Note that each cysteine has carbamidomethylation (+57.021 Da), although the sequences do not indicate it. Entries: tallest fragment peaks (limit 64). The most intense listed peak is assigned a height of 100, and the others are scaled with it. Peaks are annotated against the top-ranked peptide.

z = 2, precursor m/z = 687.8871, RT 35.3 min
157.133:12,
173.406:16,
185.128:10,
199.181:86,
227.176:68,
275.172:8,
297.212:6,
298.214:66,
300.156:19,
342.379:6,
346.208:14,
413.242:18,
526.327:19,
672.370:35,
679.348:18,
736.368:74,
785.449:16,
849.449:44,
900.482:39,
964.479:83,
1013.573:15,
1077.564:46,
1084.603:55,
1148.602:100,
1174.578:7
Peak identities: 275.172 [y3 +GAK]; 346.208 [y4 +A]; 679.348 [y7 +SM(ox)V]; 736.368 [y8 +G]; 849.449 [y9 +L]; 964.479 [y10 +D]; 1077.564 [y11 +L]; 1148.602 [y12 +A]; 227.176 [b2 +LI]; 298.214 [b3 +A]; 526.327 [b5 +LD]; 672.370 [y8-CH4SO]; 785.449 [y9-CH4SO]; 900.482 [y10-CH4SO]; 1013.573 [y11-CH4SO]; 1084.603 [y12-CH4SO]; 199.181 [a2]; 157.133 [IA-CO internal]; 185.128 [IA internal]; 300.156 [ALD internal]; 413.242 [IALD internal]
Peptide: LIALDLGSM(ox)VAGAK
Confidence: 0.99
PTMs: oxidation on M9; Molecular formula: C60H107N15O19S; Protein's organism: Ferrimicrobium acidiphilum; Order not shown by the fragments: S8-V10, G12-K14

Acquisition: Sample source (organism): Ferrimicrobium acidiphilum DSM 19497. Sample conditions: strain: DSM 19497; material: cells. The peptides come from proteins digested with trypsin. Which instrument and fragmentation? Orbitrap Fusion and HCD.